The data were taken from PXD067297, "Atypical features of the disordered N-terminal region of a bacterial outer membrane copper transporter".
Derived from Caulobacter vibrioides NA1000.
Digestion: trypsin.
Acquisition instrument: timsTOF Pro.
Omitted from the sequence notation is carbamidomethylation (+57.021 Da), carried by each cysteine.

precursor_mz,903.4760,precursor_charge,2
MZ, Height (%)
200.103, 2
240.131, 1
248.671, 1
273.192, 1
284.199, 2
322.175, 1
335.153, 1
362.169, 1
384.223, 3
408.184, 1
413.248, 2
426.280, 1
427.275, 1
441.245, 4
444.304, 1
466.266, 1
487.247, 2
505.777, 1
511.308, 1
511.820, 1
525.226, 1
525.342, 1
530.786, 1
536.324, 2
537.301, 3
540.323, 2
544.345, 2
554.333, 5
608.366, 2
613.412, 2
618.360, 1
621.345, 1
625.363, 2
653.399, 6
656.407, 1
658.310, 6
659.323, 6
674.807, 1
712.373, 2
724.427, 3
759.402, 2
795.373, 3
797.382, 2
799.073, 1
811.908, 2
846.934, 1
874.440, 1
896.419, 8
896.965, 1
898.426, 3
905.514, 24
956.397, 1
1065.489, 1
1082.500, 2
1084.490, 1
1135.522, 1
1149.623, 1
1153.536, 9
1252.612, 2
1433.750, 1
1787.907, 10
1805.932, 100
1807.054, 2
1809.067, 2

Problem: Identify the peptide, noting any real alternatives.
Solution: {"LAAQGLVAWTHGNNPEK": 0.90}

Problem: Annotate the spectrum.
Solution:
284.199: int(LVA)
384.223: b4
413.248: a5
441.245: b5
487.247: y4
536.324: b6-H2O
537.301: b6-NH3
554.333: b6
653.399: b7
658.310: y6
724.427: b8
795.373: y7
846.934: y16++
896.419: y8
1065.489: y9-NH3
1082.500: y9
1135.522: y10-H2O
1153.536: y10
1252.612: y11
1433.750: b14
1805.932: precursor

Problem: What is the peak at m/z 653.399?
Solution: The ion at m/z 653.399 is b7, corresponding to the first 7 residues (LAAQGLV), charge 1+.

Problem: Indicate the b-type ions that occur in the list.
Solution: b4, b5, b6, b7, b8 and b14.

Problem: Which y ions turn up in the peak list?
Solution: y4, y6, y7, y8, y9, y10, y11 and y16.